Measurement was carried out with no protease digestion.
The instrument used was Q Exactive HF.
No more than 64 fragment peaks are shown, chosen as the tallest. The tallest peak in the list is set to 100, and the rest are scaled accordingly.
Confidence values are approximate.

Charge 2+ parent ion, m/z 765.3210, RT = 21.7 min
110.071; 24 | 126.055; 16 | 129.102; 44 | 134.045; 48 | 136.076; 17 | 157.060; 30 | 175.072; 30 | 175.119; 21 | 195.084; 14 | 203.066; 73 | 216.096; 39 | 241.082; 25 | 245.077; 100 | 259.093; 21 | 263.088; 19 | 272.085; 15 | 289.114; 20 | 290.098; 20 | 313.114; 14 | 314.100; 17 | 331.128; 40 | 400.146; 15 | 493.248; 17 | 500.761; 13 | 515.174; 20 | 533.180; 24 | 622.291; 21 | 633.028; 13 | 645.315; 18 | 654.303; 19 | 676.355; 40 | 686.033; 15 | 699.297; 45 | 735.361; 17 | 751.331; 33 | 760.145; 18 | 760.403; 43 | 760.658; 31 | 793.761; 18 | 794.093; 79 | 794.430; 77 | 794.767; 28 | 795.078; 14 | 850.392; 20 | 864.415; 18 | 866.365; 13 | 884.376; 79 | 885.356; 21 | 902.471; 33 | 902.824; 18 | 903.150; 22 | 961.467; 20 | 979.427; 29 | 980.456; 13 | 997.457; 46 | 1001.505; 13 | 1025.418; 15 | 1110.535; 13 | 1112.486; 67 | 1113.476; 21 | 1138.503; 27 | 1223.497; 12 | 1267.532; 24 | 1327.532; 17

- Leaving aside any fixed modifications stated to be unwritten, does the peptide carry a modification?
  The answer is no.

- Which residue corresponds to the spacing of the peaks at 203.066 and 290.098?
  It works out to 87.032, which fits serine (S) (residue mass 87.032).

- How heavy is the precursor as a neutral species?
  The m/z less the proton mass (1.00728), all multiplied by 2, is 1528.627 Da.

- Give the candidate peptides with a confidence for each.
  SDSQDLGQHGLEED - 99%

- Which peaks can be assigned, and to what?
  - immonium H, 110.071
- y1, 134.045
- a2, 175.072
- b2, 203.066
- y2-H2O, 245.077
- y2, 263.088
- b3-H2O, 272.085
- b3, 290.098
- b4-H2O, 400.146
- b5-H2O, 515.174
- b5, 533.180
- y6, 699.297
- y8-H2O, 866.365
- y8, 884.376
- y9, 997.457
- b10, 1025.418
- y10, 1112.486
- b11, 1138.503
- y11-NH3, 1223.497
- b12, 1267.532

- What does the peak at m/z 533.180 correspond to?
  Peak m/z 533.180 -> b5: the first 5 residues (SDSQD), charge 1+.

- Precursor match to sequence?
  Using the theoretical m/z of 765.3212, one obtains an error of -0.2 ppm.

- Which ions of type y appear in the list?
  y1, y2, y6, y8, y9 and y10.

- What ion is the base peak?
  The signal at m/z 245.077 is annotated y2-H2O: the last 2 residues (ED), charge 1+ after loss of water.